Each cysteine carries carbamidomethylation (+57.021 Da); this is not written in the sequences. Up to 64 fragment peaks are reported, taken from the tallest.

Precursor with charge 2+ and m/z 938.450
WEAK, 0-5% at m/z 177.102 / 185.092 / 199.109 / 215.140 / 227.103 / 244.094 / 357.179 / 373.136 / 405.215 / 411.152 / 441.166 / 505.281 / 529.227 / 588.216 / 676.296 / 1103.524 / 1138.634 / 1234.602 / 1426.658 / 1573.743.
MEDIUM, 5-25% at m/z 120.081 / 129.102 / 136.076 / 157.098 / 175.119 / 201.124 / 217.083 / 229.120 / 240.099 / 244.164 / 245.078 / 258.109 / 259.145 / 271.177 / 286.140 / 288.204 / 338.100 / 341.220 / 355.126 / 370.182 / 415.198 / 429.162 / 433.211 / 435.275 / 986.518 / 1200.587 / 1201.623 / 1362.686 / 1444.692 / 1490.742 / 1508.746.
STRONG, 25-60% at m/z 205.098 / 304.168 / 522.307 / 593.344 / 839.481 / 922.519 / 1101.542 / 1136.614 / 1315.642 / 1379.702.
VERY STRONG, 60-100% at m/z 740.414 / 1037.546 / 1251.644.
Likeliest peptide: FGVEQDVDM(+15.99)VFASFIR
Confidence: 99%
Lower-ranked matches: none in contention
Modifications: oxidation on M9
Calculated monoisotopic mass: 1874.8873 Da
Matched intensity: 77%
Cleavages seen: 14 of 15
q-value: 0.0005
Species: Homo sapiens
Observed mass: 1874.885 Da
Explained peaks:
m/z 120.081: immonium F
m/z 175.119: y1
m/z 177.102: a2
m/z 205.098: b2
m/z 271.177: y2-NH3
m/z 286.140: internal GVE
m/z 288.204: y2
m/z 304.168: b3
m/z 355.126: internal EQD-H2O
m/z 357.179: internal VEQ
m/z 373.136: internal EQD
m/z 405.215: a4
m/z 415.198: b4-H2O
m/z 433.211: b4
m/z 435.275: y3
m/z 505.281: y4-NH3
m/z 522.307: y4
m/z 593.344: y5
m/z 676.296: b6
m/z 740.414: y6
m/z 839.481: y7
m/z 922.519: y8-CH4SO
m/z 986.518: y8
m/z 1037.546: y9-CH4SO
m/z 1101.542: y9
m/z 1136.614: y10-CH4SO
m/z 1251.644: y11-CH4SO
m/z 1315.642: y11
m/z 1379.702: y12-CH4SO
m/z 1426.658: y12-NH3
m/z 1508.746: y13-CH4SO

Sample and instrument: The biological source of the sample is Homo sapiens. Cleaved with trypsin. The instrument used was Orbitrap Fusion Lumos. These are deconvoluted peaks, so an ion of higher charge, the precursor included, can appear at its 1+ m/z.